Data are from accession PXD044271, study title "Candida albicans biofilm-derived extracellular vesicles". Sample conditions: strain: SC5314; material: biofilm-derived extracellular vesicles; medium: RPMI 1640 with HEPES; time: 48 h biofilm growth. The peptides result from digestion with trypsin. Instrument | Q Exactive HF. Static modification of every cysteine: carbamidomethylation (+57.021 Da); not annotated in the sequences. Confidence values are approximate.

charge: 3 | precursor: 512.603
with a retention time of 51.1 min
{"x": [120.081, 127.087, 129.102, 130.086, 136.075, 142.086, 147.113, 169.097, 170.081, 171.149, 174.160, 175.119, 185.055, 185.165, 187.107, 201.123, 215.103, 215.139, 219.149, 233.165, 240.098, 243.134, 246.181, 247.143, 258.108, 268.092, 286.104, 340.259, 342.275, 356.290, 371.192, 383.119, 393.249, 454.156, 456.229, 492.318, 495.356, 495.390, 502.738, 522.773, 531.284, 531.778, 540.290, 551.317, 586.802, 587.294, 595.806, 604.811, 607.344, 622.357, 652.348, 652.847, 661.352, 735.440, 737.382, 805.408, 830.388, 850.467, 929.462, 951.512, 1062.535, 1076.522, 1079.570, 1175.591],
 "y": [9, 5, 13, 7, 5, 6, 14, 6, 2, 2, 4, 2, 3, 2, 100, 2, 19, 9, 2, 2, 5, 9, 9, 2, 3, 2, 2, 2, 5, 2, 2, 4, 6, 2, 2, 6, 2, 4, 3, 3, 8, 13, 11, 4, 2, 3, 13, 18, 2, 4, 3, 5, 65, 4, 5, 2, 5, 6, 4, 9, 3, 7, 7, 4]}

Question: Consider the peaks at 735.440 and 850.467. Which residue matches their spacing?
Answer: A residue mass of 115.027, that of aspartate (D), matches the observed gap of 115.027.

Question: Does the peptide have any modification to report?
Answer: None to report.

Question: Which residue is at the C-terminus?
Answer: Lysine, K.

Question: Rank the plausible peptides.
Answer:
1) DVLEQTDKDVFVK, probability 99%

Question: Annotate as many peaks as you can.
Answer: 147.113 [y1 +K], 246.181 [y2 +V], 393.249 [y3 +F], 492.318 [y4 +V], 607.344 [y5 +D], 735.440 [y6 +K], 850.467 [y7 +D], 951.512 [y8 +T], 1079.570 [y9 +Q], 540.290 [y9²⁺], 604.811 [y10²⁺ +E], 661.352 [y11²⁺ +L], 215.103 [b2 +DV], 929.462 [b8], 129.102 [y1-H2O], 130.086 [y1-NH3], 531.284 [y9-H2O²⁺], 531.778 [y9-NH3²⁺], 595.806 [y10-H2O²⁺], 652.348 [y11-H2O²⁺], 456.229 [b8-H2O²⁺], 187.107 [a2], 215.139 [internal LE-CO], 219.149 [internal VF-CO], 240.098 [internal EQ-H2O], 243.134 [internal LE], 247.143 [internal VF], 258.108 [internal EQ], 371.192 [internal LEQ], 120.081 [F immonium], 652.847 [y11-H2O²⁺+i]

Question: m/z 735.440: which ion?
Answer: Ion y6 is the peak at m/z 735.440: the last 6 residues (KDVFVK), charge 1+.

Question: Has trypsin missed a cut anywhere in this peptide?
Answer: 1 missed, following K8.